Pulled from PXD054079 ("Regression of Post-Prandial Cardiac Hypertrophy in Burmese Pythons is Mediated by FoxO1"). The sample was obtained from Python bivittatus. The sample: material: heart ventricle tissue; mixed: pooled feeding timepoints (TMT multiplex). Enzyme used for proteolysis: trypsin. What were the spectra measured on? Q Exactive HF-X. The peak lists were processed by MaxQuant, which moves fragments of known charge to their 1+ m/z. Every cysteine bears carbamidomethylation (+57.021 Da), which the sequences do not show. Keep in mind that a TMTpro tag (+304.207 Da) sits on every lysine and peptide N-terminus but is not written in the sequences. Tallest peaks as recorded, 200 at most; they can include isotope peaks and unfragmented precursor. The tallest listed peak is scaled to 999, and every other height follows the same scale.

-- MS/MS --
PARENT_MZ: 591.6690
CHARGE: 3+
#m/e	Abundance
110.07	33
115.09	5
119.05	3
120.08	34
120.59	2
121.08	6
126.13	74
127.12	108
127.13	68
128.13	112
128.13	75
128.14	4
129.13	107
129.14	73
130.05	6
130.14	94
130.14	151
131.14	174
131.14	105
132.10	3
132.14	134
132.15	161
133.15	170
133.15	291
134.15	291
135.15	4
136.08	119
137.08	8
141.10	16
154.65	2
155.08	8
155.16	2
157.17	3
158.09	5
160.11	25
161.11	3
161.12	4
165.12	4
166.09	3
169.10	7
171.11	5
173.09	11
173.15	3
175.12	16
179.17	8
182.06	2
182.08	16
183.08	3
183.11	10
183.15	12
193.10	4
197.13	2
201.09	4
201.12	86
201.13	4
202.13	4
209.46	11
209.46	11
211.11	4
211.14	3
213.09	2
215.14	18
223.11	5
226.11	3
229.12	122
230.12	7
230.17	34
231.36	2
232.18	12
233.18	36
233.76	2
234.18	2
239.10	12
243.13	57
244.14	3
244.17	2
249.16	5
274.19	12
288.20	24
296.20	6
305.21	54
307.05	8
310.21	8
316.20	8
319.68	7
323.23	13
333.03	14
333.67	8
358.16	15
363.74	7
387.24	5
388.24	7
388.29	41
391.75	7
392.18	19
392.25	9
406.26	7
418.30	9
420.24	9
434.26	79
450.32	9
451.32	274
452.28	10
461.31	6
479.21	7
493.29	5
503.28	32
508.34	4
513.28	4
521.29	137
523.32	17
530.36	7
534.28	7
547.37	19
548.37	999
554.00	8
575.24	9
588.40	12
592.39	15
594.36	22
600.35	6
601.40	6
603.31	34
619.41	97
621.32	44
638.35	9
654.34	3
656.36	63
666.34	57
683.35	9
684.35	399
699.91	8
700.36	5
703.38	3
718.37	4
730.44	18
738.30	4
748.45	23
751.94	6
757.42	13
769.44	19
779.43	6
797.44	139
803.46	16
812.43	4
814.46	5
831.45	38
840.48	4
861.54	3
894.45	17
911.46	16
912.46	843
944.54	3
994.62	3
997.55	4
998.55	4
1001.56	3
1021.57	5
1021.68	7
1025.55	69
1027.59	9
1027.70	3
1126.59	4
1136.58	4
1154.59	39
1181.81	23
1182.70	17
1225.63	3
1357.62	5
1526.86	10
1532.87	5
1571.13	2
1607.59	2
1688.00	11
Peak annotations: 451.32 -> y1, 548.37 -> y2, 619.41 -> y3, 310.21 -> y3(2+), 748.45 -> y4, 861.54 -> y5, 434.26 -> b1, 521.29 -> b2, 684.35 -> b3, 797.44 -> b4, 912.46 -> b5, 1025.55 -> b6, 1154.59 -> b7, 1225.63 -> b8, 530.36 -> y2-18, 601.40 -> y3-18, 730.44 -> y4-18, 503.28 -> b2-18, 666.34 -> b3-18, 779.43 -> b4-18, 894.45 -> b5-18, 1136.58 -> b7-18, 406.26 -> a1, 493.29 -> a2, 656.36 -> a3, 769.44 -> a4, 997.55 -> a6, 1126.59 -> a7, 141.10 -> int. AP-28, 169.10 -> int. AP, 173.09 -> int. EA-28, 183.08 -> int. EA-18, 201.09 -> int. EA, 201.12 -> int. LD-28, 215.14 -> int. LE-28, 229.12 -> int. LD, 243.13 -> int. LE, 358.16 -> int. DLE, 392.18 -> int. YLD, 479.21 -> int. SYLD, 136.08 -> Y immonium, 305.21 -> intact tag, 126.13 -> tag reporter, 127.12 -> tag reporter, 127.13 -> tag reporter, 128.13 -> tag reporter, 128.13 -> tag reporter, 128.14 -> tag reporter, 129.13 -> tag reporter, 129.14 -> tag reporter, 130.14 -> tag reporter, 130.14 -> tag reporter, 131.14 -> tag reporter, 131.14 -> tag reporter, 132.14 -> tag reporter, 132.15 -> tag reporter, 133.15 -> tag reporter, 133.15 -> tag reporter, 134.15 -> tag reporter, 135.15 -> tag reporter, 137.08 -> Y immonium+i, 202.13 -> int. LD-28+i, 230.12 -> int. LD+i, 244.14 -> int. LE+i, 998.55 -> a6+i
Possible identities:
* ESYLDLEAPK (near certain, 99%)
Modified residues: only the fixed ones
Molecular formula: C68[13C]14H131N13[15N]4O25
Theoretical neutral mass: 1771.9853 Da
Cleavages seen: 9 of 9
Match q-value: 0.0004
Taxon: Python bivittatus
Neutral mass: 1771.985 Da